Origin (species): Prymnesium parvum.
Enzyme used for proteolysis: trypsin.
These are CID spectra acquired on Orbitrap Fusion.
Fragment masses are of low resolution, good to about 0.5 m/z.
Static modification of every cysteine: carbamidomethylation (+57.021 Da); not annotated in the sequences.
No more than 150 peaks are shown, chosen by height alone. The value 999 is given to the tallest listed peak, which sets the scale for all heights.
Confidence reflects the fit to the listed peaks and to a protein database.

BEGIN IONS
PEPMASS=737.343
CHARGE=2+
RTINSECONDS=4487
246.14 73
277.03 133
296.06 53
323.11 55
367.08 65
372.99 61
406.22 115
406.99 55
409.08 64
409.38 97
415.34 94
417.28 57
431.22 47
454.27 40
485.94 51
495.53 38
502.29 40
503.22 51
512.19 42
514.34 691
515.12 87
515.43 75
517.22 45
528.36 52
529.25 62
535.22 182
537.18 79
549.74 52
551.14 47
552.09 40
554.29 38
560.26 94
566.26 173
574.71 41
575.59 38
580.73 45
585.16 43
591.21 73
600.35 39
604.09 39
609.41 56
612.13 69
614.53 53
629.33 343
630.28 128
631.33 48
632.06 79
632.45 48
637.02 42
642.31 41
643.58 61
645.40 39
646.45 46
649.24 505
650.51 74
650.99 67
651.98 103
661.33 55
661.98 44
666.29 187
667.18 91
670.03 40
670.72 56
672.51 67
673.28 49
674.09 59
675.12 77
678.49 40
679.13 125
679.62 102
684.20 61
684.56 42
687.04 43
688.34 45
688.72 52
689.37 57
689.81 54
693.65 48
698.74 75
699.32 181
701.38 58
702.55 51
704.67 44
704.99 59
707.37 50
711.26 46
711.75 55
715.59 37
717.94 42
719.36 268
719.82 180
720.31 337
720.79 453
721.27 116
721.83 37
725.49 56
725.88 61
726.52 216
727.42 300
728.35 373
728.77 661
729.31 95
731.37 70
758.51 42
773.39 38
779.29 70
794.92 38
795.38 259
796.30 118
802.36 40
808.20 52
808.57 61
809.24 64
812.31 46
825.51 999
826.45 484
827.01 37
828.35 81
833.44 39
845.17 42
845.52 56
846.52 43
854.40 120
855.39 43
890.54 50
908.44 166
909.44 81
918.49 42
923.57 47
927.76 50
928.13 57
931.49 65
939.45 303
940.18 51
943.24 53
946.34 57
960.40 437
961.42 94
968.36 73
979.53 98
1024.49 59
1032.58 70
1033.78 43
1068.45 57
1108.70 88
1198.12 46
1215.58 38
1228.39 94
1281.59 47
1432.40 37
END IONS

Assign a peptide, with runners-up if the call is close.
1) FEEENPVDPLER | 0.99

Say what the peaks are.
b2 at 277.03, b3 at 406.22, y3 at 417.28, y4 at 514.34, b4-H2O at 517.22, b4 at 535.22, y5 at 629.33, y5 isotope at 630.28, b5 at 649.24, p-H2O++ at 728.77, y7 at 825.51, y7 isotope at 826.45, b7-NH3 at 828.35, y8 at 939.45, b8 at 960.40, b8 isotope at 961.42, y9 at 1068.45, b11-H2O at 1281.59

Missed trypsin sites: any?
Zero.

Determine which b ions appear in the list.
b2, b3, b4, b5 and b8.